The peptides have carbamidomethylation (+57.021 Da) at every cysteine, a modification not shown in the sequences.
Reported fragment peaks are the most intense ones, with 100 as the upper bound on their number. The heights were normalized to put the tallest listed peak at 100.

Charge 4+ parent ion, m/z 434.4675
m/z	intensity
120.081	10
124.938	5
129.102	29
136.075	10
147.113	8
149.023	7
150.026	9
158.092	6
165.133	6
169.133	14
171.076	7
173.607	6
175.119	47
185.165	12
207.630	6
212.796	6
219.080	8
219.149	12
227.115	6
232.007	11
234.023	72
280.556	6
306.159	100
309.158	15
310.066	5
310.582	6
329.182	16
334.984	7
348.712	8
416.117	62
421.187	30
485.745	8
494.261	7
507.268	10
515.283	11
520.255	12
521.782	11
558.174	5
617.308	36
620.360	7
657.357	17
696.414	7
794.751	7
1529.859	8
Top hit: KGTLDKETNMPVDMR (confidence 0.99)
Molecular formula: C71H123N21O25S2
Precursor error: -1.8 ppm
Matched intensity: 39%
Bond coverage: 7 of 14
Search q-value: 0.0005
Precursor neutral mass: 1733.841 Da
Fragment assignments: 158.09 [y1-NH3] | 175.12 [y1] | 306.16 [y2] | 309.16 [y5++] | 421.19 [y3] | 485.75 [b9-NH3++] | 494.26 [b9++] | 515.28 [b5] | 520.26 [y4] | 617.31 [y5]

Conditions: Proteins were proteolysed with trypsin. Spectra were acquired on Q Exactive.